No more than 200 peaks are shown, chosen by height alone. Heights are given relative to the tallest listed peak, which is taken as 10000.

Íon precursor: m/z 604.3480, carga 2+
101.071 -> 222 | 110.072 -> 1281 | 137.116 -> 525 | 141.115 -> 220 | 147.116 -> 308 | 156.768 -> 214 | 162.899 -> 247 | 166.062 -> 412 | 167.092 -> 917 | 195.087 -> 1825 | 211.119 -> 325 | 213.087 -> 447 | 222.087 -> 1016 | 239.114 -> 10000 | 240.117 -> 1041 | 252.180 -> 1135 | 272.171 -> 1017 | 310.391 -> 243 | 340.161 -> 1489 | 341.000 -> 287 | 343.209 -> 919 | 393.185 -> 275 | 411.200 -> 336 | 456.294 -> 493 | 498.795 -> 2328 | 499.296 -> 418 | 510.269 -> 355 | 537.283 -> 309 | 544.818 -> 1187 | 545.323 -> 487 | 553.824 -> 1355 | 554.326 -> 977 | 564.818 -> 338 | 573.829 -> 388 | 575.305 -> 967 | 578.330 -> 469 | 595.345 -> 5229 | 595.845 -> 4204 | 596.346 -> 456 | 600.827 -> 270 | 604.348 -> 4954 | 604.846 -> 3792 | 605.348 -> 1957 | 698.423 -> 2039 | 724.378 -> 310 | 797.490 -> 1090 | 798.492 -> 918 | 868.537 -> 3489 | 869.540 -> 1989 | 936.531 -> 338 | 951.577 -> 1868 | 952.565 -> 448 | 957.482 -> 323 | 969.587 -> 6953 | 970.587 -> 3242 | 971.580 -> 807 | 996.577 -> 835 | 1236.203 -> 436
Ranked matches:
1) [Acetyl]-VPTAVQNLAPR [good]
Elemental formula: C53H90N16O16
Calculated monoisotopic mass: 1206.6721 Da
Error: +7.8 ppm
Measured neutral mass: 1206.681 Da
Residues whose order the peaks leave open: V1-N7, P10-R11
Peak labels:
  272.17 y2
  343.21 y3
  456.29 y4
  936.53 b9
  595.35 parent-18^2+
  604.35 parent^2+
  101.07 Imm-Q
  595.85 parent-18^2+ isotope
  596.35 parent-18^2+ 2nd isotope
  604.85 parent^2+ isotope
  605.35 parent^2+ 2nd isotope

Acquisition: The origin of the sample is Homo sapiens. Recorded for this sample: strain: Jurkat; extract: K-GG peptide immunoprecipitation; method: SILAC triple labelling (light/medium/heavy), basic reversed-phase fractionation; fraction: basic reversed-phase fraction 7. Fragmented by HCD.